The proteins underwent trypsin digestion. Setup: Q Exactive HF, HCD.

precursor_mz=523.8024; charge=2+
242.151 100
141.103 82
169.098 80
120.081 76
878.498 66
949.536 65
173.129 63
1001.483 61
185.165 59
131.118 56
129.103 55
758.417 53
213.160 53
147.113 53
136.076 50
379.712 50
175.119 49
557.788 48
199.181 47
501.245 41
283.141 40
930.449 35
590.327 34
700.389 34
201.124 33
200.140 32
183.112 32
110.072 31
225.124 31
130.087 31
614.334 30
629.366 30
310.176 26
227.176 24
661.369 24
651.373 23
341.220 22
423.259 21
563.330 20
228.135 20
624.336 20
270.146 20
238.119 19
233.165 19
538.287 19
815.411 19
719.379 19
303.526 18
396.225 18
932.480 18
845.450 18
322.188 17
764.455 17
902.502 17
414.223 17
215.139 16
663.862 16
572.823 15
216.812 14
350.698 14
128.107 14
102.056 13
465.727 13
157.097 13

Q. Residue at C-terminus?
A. K, lysine.

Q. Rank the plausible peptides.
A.
- PANLLDLYK 99%

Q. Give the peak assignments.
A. a2 = 141.10, b2 = 169.10, y7 = 878.50, y8 = 949.54, y1-H2O = 129.10, y1 = 147.11, imm. Y = 136.08, b3 = 283.14, y1-NH3 = 130.09, y2 = 310.18, y5 = 651.37, internal NLL = 341.22, y3 = 423.26, b6 = 624.34, y4 = 538.29, b4 = 396.23, y6 = 764.46

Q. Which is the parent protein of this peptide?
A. Glutamyl-tRNA(Gln) amidotransferase subunit A (gatA, A0ABT6TL19, Cohnella hashimotonis), residues 334 to 342.